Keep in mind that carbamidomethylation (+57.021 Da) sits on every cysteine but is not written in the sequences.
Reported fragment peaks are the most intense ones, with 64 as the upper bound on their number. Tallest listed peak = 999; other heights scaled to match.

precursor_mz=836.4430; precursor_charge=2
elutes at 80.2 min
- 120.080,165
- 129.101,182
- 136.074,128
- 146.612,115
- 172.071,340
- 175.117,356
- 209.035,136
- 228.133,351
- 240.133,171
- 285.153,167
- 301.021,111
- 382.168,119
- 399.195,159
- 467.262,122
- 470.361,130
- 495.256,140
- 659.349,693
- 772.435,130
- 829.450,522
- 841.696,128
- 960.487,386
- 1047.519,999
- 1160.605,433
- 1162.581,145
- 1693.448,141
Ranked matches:
1. GNLNLLSMGLPSAAASR 99%
Modifications: none
Chemical formula: C70H122N22O23S
Calculated mass: 1670.8774 Da
Error: -3.6 ppm
Intensity explained: 74%
Bonds covered: 10 of 16
Peaks accounted for:
  175.117 y1
  659.349 y7
  772.435 y8
  829.450 y9
  960.487 y10
  1047.519 y11
  1160.605 y12
  172.071 b2
  285.153 b3
  399.195 b4
  382.168 b4-NH3
  495.256 b5-NH3
  228.133 int NL

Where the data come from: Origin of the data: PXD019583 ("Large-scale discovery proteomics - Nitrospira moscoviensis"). The sample is from Nitrospira moscoviensis. Conditions of this sample: run type: fraction series; strain: M-1; genome: NZ_CP011801.1; material: cells; medium: NOB mineral salts medium with nitrite; setting: membrane bioreactor, steady state; extract: soluble protein fraction, high pH reversed-phase fractionated; fraction: high pH fraction 8. Digest: trypsin. The data come from Q Exactive.